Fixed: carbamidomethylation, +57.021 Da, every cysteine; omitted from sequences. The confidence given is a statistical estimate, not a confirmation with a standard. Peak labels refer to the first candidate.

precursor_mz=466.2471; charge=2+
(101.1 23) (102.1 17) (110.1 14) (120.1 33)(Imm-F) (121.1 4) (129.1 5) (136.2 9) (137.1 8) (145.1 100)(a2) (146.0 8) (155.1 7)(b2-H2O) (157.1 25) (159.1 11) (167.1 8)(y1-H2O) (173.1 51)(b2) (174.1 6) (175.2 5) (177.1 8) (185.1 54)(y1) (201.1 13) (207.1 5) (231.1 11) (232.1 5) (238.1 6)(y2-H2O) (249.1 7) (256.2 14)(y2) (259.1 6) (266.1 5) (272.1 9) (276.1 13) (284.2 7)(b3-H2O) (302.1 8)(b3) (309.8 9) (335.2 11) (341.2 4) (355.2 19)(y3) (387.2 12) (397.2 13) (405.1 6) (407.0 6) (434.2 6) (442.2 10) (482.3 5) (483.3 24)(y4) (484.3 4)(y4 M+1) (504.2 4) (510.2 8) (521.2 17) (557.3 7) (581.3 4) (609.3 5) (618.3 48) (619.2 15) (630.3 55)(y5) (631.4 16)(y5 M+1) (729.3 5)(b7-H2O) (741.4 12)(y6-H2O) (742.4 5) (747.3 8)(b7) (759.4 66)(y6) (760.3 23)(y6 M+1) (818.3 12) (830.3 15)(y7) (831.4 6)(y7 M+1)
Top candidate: TAEFQVAR[+10.0083] (confident)
Chemical formula: C34[13C]6H64N8[15N]4O13
Calculated monoisotopic mass: 930.4798 Da
Precursor error: -0.2 ppm
Intensity explained: 56%
Backbone bonds with an ion: 7 of 7
Protein match: Phenylalanine--tRNA ligase beta subunit (FARSB, Q9NSD9)
Protein positions: 444-451
Organism: Homo sapiens
Measured neutral mass: 930.480 Da
Residues the ladder does not order: none

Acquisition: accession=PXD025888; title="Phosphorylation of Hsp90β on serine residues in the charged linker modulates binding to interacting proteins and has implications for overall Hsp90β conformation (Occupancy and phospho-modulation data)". The sample was prepared from Homo sapiens. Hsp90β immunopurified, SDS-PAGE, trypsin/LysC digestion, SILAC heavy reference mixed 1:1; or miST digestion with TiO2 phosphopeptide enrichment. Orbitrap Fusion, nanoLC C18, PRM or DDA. The peptides were measured on Orbitrap Fusion. Expect fragment mass errors of up to 0.5 m/z.